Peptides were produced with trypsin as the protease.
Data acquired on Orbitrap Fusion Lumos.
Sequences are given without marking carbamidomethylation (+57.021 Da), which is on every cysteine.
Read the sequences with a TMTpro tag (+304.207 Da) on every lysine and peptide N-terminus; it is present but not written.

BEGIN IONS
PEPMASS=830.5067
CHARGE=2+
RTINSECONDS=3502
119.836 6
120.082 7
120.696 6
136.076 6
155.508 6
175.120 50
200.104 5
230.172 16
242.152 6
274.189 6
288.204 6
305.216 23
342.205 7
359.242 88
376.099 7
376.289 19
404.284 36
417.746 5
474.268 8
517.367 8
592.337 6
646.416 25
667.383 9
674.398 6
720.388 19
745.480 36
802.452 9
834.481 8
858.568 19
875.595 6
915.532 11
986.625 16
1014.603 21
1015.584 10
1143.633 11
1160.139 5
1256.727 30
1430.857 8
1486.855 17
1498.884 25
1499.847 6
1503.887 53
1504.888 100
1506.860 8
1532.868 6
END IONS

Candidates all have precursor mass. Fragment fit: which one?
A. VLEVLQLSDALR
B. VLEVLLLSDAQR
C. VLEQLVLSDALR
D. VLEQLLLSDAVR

Chosen: A (VLEVLQLSDALR).

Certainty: high
Annotated peaks: y1 (175.120), y2 (288.204), y3 (359.242), y4 (474.268), y7 (802.452), y8 (915.532), y9 (1014.603), y10 (1143.633), y11 (1256.727), b1 (404.284), b2 (517.367), b3 (646.416), b4 (745.480), b5 (858.568), b6 (986.625), a1 (376.289), internal LQ (242.152), internal LEV (342.205), whole tag (305.216)